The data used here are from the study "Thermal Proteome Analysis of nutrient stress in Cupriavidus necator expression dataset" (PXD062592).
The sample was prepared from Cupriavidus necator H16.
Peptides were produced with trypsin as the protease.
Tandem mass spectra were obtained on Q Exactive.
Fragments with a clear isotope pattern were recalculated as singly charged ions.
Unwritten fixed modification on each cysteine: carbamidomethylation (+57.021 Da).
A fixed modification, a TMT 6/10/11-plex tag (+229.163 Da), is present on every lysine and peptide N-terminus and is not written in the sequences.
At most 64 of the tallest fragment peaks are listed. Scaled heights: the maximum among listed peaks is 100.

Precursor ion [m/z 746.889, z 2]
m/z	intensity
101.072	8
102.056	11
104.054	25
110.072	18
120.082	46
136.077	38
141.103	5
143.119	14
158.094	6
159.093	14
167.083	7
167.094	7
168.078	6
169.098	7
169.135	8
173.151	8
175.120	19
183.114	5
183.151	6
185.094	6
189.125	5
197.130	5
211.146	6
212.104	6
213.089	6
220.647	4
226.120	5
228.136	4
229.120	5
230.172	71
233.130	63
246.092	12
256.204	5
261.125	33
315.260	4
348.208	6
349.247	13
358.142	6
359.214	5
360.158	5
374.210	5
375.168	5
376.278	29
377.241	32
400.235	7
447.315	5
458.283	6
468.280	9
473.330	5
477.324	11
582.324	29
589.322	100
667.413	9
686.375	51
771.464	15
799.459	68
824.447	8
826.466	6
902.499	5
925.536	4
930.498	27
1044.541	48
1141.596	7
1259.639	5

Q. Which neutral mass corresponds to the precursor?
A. Computed: 1491.763 Da. Method: (m/z − 1.00728) × 2.

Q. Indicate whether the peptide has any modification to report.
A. Nope.

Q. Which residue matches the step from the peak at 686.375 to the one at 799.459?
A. Between the peaks lies a gap of 113.084, matching leucine or isoleucine (L/I), for which the residue mass is 113.084.

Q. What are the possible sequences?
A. {"FPDPLMNPYLG": "secure, 99%"}

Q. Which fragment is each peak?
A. {"189.13": "y2", "377.24": "b1", "589.32": "b3", "686.38": "b4", "799.46": "b5", "930.50": "b6", "1044.54": "b7", "1141.60": "b8", "349.25": "a1", "771.46": "a5", "902.50": "a6", "183.15": "internal-PL-CO", "185.09": "internal-PD-CO", "211.15": "internal-PL", "212.10": "internal-NP", "213.09": "internal-PD", "233.13": "internal-PY-CO", "246.09": "internal-MN", "261.13": "internal-PY", "374.21": "internal-PYL", "375.17": "internal-NPY", "104.05": "immonium M", "120.08": "immonium F", "136.08": "immonium Y", "230.17": "tag ion"}